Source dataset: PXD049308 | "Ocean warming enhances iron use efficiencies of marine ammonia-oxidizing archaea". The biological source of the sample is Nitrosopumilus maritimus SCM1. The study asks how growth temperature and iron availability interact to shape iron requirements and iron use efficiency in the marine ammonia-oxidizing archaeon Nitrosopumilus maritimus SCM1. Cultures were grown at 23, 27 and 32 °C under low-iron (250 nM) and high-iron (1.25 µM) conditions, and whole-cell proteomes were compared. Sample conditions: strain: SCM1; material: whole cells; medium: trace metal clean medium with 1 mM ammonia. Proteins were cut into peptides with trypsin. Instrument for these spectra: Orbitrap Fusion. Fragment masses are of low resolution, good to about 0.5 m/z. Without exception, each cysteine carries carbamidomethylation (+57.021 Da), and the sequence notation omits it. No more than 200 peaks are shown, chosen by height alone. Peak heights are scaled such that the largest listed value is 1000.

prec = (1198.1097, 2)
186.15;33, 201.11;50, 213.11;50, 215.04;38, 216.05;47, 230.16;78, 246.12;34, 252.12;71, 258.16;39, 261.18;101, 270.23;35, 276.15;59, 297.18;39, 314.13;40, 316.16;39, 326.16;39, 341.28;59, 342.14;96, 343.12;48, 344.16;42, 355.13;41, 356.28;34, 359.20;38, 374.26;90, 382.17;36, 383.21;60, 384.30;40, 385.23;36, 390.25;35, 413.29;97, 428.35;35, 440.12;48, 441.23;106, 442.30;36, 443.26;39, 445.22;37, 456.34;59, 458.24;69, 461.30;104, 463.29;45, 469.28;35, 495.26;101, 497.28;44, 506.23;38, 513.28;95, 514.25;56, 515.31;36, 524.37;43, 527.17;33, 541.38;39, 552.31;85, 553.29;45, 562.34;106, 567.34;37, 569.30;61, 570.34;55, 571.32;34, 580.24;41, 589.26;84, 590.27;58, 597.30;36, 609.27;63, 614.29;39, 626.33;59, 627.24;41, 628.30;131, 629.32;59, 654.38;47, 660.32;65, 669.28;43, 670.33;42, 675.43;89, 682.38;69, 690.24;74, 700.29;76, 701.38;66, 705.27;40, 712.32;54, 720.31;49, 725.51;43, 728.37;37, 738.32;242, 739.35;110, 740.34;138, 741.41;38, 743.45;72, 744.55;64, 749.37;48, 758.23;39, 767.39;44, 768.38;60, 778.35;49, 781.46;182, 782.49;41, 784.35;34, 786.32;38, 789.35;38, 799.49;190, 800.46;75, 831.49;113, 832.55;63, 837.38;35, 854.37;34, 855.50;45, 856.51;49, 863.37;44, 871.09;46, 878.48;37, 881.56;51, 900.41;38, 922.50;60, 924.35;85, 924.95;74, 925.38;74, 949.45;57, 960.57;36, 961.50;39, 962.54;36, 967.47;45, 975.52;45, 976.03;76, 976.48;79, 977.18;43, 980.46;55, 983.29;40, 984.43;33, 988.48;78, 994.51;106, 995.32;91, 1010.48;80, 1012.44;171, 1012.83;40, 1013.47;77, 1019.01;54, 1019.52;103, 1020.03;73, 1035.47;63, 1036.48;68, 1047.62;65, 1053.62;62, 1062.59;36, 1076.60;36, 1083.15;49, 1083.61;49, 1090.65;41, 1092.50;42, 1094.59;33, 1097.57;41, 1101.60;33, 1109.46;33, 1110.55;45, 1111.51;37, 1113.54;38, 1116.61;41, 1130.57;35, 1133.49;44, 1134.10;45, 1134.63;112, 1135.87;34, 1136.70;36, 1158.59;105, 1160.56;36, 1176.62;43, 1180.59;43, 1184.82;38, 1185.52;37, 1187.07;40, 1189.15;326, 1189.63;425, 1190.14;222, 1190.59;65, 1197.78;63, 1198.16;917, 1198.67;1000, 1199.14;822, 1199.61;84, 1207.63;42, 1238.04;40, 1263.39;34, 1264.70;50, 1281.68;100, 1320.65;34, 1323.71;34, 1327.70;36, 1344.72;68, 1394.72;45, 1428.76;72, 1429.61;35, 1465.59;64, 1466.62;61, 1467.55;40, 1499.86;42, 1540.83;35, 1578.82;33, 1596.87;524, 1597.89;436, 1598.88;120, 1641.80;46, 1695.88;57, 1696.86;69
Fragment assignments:
y3 +GGK: 261.18
y4 +L: 374.26
y5 +S: 461.30
y6 +T: 562.34
y7 +L: 675.43
y9 +GV: 831.49
y10 +E: 960.57
y11 +S: 1047.62
y11^2: 524.37
y12 +S: 1134.63
y13 +F: 1281.68
y14 +F: 1428.76
y15 +A: 1499.86
y16 +P: 1596.87
y17 +V: 1695.88
y20^2 +PED: 1019.01
y21^2 +K: 1083.15
b3 +ETK: 359.20
b4 +P: 456.34
b6 +ED: 700.29
b7 +V: 799.49
b9 +PA: 967.47
y2-H2O: 186.15
y5-H2O: 443.26
y12-H2O: 1116.61
y13-NH3: 1264.70
y16-H2O: 1578.82
b2-H2O: 213.11
b3-H2O: 341.28
b3-NH3: 342.14
b5-H2O: 567.34
b6-H2O: 682.38
b7-H2O: 781.46
b8-H2O: 878.48
b9-H2O: 949.45
b10-NH3: 1097.57
a4: 428.35
a12: 1320.65
prec-H2O^2: 1189.15
b7 iso1: 800.46
y9 iso1: 832.55
y14 iso1: 1429.61
y16 iso1: 1597.89
y17 iso1: 1696.86
Sequence: ETKPEDVPAFFSSEGVLTSLGGK
Estimated confidence: confident, 99%
Modifications: none
Theoretical neutral mass: 2394.1955 Da
Precursor error: +3.9 ppm
Cleavages seen: 17 of 22
From protein: pyruvate, phosphate dikinase (Nmar_0951, A9A2D6)
Residues: 433-455
Precursor neutral mass: 2394.205 Da
Residues whose order the peaks leave open: E1-T2, E5-D6, G15-V16, G21-K23